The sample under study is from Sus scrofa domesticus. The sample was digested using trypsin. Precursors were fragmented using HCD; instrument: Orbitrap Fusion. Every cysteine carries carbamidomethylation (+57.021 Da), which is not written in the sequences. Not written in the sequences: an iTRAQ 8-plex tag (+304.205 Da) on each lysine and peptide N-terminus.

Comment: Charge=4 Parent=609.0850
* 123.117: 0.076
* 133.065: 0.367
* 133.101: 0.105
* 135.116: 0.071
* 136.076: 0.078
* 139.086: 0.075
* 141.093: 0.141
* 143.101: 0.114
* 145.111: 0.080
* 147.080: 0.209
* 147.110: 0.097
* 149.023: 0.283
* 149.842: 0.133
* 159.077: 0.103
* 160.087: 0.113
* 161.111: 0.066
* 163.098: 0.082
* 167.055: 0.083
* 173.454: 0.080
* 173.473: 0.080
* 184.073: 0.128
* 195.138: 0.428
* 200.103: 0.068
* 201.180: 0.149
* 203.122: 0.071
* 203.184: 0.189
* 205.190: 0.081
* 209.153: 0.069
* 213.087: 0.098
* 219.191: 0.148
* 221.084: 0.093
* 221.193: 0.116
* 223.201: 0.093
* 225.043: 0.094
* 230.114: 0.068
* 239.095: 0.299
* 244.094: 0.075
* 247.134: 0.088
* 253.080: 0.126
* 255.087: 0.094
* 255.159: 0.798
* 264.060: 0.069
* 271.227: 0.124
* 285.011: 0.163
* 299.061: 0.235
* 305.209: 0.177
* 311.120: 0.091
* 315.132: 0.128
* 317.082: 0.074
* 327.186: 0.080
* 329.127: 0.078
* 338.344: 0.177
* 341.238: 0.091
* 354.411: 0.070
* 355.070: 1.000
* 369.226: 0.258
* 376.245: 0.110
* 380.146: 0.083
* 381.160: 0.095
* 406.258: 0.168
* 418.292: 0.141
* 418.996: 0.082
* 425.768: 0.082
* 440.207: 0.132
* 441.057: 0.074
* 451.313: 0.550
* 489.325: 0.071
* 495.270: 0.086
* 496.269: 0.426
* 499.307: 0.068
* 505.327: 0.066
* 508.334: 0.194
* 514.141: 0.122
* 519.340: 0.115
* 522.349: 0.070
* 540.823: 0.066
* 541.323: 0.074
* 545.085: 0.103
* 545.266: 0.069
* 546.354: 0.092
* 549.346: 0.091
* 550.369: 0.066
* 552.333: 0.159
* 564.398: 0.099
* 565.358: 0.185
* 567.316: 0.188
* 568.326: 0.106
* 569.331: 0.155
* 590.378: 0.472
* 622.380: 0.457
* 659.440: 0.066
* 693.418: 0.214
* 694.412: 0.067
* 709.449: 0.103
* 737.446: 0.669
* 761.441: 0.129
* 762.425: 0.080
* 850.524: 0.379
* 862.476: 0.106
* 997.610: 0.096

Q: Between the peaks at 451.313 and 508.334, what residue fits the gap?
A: Observed difference: 57.021. Matching residue: glycine (G). Residue mass: 57.021.

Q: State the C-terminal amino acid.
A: K (lysine).

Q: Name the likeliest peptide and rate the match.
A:
#1 TLAFLFTGAAGADAEAGGGK | 0.99

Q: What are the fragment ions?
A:
  451.313 y1
  508.334 y2
  565.358 y3
  622.380 y4
  693.418 y5
  406.258 b1
  519.340 b2
  590.378 b3
  737.446 b4
  850.524 b5
  997.610 b6
  709.449 a4
  200.103 int. GAA
  230.114 int. TGA
  305.209 tag ion

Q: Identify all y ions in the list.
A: y1, y2, y3, y4 and y5.